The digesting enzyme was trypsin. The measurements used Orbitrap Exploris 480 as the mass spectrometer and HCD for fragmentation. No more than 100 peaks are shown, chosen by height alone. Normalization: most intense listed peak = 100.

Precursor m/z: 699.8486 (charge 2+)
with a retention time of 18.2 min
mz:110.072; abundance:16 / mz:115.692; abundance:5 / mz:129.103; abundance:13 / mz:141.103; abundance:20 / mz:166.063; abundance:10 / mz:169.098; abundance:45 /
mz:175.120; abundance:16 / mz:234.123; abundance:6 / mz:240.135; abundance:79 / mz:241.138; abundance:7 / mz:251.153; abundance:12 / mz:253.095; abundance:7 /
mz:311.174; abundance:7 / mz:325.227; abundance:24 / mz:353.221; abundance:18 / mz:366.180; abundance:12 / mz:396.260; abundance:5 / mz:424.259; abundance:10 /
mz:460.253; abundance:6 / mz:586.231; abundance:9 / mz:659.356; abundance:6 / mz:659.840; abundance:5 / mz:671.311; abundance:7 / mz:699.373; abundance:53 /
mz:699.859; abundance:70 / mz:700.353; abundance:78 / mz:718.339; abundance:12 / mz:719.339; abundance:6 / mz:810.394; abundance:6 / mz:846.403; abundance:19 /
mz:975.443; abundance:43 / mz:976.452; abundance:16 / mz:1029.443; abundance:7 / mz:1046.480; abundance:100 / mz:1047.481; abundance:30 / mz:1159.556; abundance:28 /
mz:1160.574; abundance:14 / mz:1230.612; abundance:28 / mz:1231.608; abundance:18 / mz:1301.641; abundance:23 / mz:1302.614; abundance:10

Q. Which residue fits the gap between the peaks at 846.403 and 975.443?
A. Difference 129.040, in line with glutamate (E) (residue mass 129.043).

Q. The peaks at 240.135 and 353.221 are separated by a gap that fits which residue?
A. A difference of 113.086 is observed; it matches leucine or isoleucine (L/I), residue mass 113.084.

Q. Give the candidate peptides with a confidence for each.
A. PAAIAEQEEIGDR
Posterior probability: 99%
Lower-ranked matches: nothing close

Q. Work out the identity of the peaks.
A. y1 +R = 175.120 | y4 +IGD = 460.253 | y6 +EE = 718.339 | y7 +Q = 846.403 | y8 +E = 975.443 | y9 +A = 1046.480 | y10 +I = 1159.556 | y11 +A = 1230.612 | y12 +A = 1301.641 | b2 +PA = 169.098 | b3 +A = 240.135 | b4 +I = 353.221 | b5 +A = 424.259 | b8 +EQE = 810.394 | y9-NH3 = 1029.443 | a2 = 141.103 | a4 = 325.227 | a5 = 396.260 | b3 isotope = 241.138 | y6 isotope = 719.339 | y8 isotope = 976.452 | y9 isotope = 1047.481 | y11 isotope = 1231.608

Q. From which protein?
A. Uncharacterized protein (C3Y92_06070, A0A4P6HLM1, Solidesulfovibrio carbinolicus), residues 266 to 278.

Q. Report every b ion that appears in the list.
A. b2, b3, b4, b5 and b8.